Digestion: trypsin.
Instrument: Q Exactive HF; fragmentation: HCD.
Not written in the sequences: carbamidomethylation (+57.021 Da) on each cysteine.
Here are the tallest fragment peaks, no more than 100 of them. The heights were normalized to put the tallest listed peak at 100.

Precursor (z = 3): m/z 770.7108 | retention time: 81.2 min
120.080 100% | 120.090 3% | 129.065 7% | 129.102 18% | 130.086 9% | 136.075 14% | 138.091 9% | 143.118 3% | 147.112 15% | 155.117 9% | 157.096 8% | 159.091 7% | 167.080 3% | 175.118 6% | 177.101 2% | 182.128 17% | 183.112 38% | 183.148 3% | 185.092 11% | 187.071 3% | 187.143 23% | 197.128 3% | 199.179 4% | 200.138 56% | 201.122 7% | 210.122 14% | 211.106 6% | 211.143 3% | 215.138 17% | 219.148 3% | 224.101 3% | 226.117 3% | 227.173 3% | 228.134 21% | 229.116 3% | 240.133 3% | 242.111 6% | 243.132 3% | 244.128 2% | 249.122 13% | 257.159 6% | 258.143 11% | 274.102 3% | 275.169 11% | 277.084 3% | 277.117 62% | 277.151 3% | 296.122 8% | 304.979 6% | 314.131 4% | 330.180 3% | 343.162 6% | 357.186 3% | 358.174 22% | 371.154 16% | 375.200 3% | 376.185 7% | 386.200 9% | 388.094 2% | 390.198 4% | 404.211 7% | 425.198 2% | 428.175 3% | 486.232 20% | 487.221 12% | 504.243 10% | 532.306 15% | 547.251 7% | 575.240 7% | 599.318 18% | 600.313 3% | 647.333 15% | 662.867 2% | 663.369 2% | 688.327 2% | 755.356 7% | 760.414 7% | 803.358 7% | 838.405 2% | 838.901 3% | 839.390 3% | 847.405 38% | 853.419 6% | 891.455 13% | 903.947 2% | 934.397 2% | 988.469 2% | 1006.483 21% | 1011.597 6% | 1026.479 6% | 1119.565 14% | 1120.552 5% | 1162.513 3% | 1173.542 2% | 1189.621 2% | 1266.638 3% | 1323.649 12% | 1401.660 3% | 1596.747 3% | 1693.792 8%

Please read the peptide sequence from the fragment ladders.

A precursor at m/z 770.7108 with charge 3+ means a neutral mass of 2309.111 Da.

y ions in order from the C-terminus, measured from water plus a proton (19.018):
y1 147.112: +128.094 = K
y2 275.169: +128.057 = Q
y3 404.211: +129.042 = E
y4 532.306: +128.095 = K
y5 647.333: +115.027 = D
y6 760.414: +113.081 = L/I
y7 891.455: +131.041 = M
y8 1006.483: +115.028 = D
y9 1119.565: +113.082 = L/I
y10 1266.638: +147.073 = F
y11 1323.649: +57.011 = G
y(n) 1596.747: +273.098 = a gap, perhaps C(+57.02) + L/I, or S + W
y(n) 1693.792: +97.045 = P
Going from the last y ion to the whole peptide (MH+): 616.33 = a gap that this step does not resolve

From the N-terminus, the b series, with one proton (1.007) as its origin:
b2 228.134: +227.127 = a gap, perhaps A + R, or L/I + N, or Q + V
b3 375.200: +147.066 = F
b4 504.243: +129.043 = E

b 504.243 plus y 1693.792 differs from the neutral mass plus two protons by 113.09 = L/I

Reading, N- to C-terminus: [227.127]FELP[273.098]GFLDMLDKEQK (unresolved stretches are given as masses). Mass does not tell L from I, so L stands for either.

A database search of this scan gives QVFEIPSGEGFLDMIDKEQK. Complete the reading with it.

QV accounts for the 227.127 gap (calc. 227.127).
SGE accounts for the 273.098 gap (calc. 273.096).
The peptide's calculated mass is 2309.125 Da.

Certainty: 99%
Annotated peaks: y1 147.112, y2 275.169, y2^2 138.091, y3 404.211, y4 532.306, y5 647.333, y6 760.414, y7 891.455, y8 1006.483, y9 1119.565, y10 1266.638, y11 1323.649, y13^2 755.356, y14 1596.747, y15 1693.792, y15^2 847.405, y16^2 903.947, b2 228.134, b3 375.200, b4 504.243, y1-H2O 129.102, y1-NH3 130.086, y2-H2O 257.159, y2-NH3 258.143, y3-H2O 386.200, y8-H2O 988.469, y15-H2O^2 838.405, y15-NH3^2 838.901, b2-H2O 210.122, b2-NH3 211.106, b3-H2O 357.186, b3-NH3 358.174, b4-H2O 486.232, b4-NH3 487.221, b5-H2O 599.318, b10-H2O 1026.479, b11-H2O 1173.542, b13-H2O 1401.660, a2 200.138, PS-CO internal 157.096, PS-H2O internal 167.080, IP-CO internal 183.148, PS internal 185.092, GE internal 187.071, LD-CO internal 201.122, IP internal 211.143, EI-CO internal 215.138, PSG-H2O internal 224.101, LD internal 229.116, PSG internal 242.111, EI internal 243.132, DK internal 244.128, FE-CO internal 249.122, SGE internal 274.102, FE internal 277.117, PSGE internal 371.154, VFE internal 376.185, FEI internal 390.198, PSGEG internal 428.175, PSGEGF internal 575.240, F immonium 120.080